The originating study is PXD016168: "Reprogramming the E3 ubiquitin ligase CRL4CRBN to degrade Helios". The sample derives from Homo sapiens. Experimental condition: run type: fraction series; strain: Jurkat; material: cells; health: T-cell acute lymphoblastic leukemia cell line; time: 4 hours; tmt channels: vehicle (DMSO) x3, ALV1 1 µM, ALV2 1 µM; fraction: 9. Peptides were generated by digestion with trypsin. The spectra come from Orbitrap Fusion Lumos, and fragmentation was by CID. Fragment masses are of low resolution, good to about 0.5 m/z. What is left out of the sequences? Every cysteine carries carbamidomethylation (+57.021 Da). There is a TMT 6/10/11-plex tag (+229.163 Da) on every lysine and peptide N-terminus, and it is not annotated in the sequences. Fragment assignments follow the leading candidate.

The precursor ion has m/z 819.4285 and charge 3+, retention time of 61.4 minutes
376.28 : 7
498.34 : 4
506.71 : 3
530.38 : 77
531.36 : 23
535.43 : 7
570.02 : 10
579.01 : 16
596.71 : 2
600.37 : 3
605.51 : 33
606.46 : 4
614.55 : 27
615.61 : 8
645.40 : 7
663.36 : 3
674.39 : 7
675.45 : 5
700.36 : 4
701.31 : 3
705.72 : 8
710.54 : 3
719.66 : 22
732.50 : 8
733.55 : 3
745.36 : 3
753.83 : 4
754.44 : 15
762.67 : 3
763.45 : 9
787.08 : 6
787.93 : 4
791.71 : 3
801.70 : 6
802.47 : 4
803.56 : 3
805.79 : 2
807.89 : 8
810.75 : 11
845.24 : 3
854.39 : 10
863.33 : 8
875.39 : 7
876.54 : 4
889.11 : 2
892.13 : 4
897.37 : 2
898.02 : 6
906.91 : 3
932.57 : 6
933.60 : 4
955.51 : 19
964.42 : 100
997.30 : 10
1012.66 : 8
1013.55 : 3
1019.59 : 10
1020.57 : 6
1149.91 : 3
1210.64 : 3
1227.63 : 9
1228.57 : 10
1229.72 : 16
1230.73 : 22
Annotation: y1 at 376.28, y3 at 530.38, y4 at 645.40, y5 at 732.50, y7 at 932.57, y8 at 1019.59, y10 at 1229.72, y16^2 at 892.13, b4 at 674.39, b6 at 875.39, b9^2 at 579.01, b10 at 1227.63, b10^2 at 614.55, b12^2 at 719.66, b17^2 at 964.42, b10-H2O^2 at 605.51, b15-H2O^2 or b15-NH3^2 at 854.39, y5 13C at 733.55, b6 13C at 876.54, y7 13C at 933.60, y8 13C at 1020.57
Putative IDs: {"ISEDSNHGSAPLSLSSDPGK": 0.99}
Modified residues: only the fixed ones; Molecular formula: C98[13C]8H172N26[15N]2O38; Precursor error: +1.6 ppm; Share of listed intensity explained: 58%; Taxon: Homo sapiens; Precursor neutral mass: 2455.264 Da